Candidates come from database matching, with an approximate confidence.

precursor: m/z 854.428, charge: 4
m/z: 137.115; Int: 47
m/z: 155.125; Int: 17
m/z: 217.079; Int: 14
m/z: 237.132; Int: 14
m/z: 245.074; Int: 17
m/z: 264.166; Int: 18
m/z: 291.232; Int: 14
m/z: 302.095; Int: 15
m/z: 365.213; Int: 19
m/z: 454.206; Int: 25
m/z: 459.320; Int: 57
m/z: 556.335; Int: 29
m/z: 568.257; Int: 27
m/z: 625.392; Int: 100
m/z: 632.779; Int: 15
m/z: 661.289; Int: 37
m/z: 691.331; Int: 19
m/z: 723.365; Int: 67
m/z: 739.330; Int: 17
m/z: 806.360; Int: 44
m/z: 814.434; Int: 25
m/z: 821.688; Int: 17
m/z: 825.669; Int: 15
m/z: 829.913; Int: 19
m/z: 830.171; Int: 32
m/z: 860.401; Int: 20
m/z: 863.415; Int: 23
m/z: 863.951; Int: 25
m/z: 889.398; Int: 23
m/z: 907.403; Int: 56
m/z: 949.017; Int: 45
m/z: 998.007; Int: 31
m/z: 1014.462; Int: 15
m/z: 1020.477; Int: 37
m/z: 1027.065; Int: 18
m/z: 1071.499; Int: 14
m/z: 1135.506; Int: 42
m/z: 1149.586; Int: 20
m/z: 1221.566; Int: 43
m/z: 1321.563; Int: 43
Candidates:
* R[Label:13C(6)15N(4)]PTPNDDTLDEGVGLVHSNIATEHIPS[Phospho]PAK[Label:13C(6)15N(2)]K[Label:13C(6)15N(2)], confident
Modifications: a heavy SILAC label on R1, phosphorylation on S27, a heavy SILAC label on K30 and a heavy SILAC label on K31
Calculated monoisotopic mass: 3413.6827 Da
Explained intensity: 90%
Source protein: Hydroxymethylglutaryl-CoA synthase, cytoplasmic (HMGCS1, Q01581)
Location: 469-499
Protein's organism: Homo sapiens
Neutral mass: 3413.683 Da
Stretches of unproven order: R1-P2, P4-D6, L15-V16, H17-N19, I20-E23, P26-S27, P28-A29
Fragment ions: 155.125 y1, 291.232 y2, 459.320 y4, 723.365 y6, 863.415 y15(2+), 998.007 y18(2+), 264.166 b2, 365.213 b3, 691.331 b6, 806.360 b7, 907.403 b8, 454.206 b8(2+), 1020.477 b9, 1135.506 b10, 568.257 b10(2+), 632.779 b11(2+), 1321.563 b12, 661.289 b12(2+), 739.330 b14(2+), 1014.462 b19(2+), 1221.566 b23(2+), 860.401 b24(3+), 137.115 y1-H2O, 625.392 y6-H3PO4, 814.434 y15-H3PO4(2+), 949.017 y18-H3PO4(2+), 1027.065 y20-H3PO4(2+), 889.398 b8-H2O, 829.913 precursor-H3PO4(4+), 217.079 internal DT, 237.132 internal VH, 245.074 internal DE, 302.095 internal DEG, 830.171 precursor-H3PO4(4+) isotope

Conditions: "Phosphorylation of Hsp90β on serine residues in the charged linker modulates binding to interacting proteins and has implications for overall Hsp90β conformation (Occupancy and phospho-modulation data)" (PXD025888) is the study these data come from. organism=Homo sapiens. Mass spectrometer used: Orbitrap Fusion.